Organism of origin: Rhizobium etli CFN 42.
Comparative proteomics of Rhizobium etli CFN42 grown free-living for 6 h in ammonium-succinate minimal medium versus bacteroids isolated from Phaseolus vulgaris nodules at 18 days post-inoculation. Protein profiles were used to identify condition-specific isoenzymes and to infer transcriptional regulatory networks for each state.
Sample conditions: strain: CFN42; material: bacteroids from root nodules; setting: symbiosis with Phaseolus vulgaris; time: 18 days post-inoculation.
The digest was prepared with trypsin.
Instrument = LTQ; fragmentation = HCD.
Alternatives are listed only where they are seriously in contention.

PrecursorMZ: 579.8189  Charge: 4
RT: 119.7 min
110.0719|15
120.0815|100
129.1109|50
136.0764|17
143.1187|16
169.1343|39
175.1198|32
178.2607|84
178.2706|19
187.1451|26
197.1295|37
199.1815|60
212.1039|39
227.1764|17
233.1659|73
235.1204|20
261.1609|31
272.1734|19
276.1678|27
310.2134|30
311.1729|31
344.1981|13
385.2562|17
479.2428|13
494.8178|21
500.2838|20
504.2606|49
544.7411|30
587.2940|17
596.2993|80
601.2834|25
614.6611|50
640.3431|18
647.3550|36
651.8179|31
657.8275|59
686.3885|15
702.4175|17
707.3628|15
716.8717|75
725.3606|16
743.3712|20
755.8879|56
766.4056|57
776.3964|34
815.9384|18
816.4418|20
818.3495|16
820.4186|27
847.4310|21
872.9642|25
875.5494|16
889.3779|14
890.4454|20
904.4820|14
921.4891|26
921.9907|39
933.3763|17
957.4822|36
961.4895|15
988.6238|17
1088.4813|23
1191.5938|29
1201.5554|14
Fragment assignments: 175.1198 (y1); 276.1678 (y2); 820.4186 (y8); 957.4822 (y9); 479.2428 (y9²⁺); 1191.5938 (y11); 596.2993 (y11²⁺); 716.8717 (y13²⁺); 766.4056 (y14²⁺); 815.9384 (y15²⁺); 872.9642 (y16²⁺); 921.4891 (y17²⁺); 614.6611 (y17³⁺); 261.1609 (b2); 686.3885 (b6); 500.2838 (y4-H2O); 587.2940 (y11-H2O²⁺); 651.8179 (y12-NH3²⁺); 344.1981 (b3-H2O); 233.1659 (a2); 212.1039 (internal-PN); 235.1204 (internal-PH); 311.1729 (internal-PNV); 110.0719 (imm. H); 120.0815 (imm. F); 816.4418 (y15²⁺+i); 921.9907 (y17²⁺+i)
Possible sequences: {"FLTLPNVVLQPHHGSGTIETR": "99%"}
PTMs: none; Theoretical neutral mass: 2315.2386 Da; Intensity explained: 49%; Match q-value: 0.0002; Protein: Probable D-2-hydroxyacid dehydrogensase protein (RHE_PC00143, Q2K1I6); Location: 252-272; Organism: Rhizobium etli
Likely co-fragmented peptide: LREGEASFAEFDLPR (3+), giving 272.1734 (y2); 385.2562 (y3); 647.3550 (y5); 743.3712 (b7); 776.3964 (y6); 847.4310 (y7); 890.4454 (b8)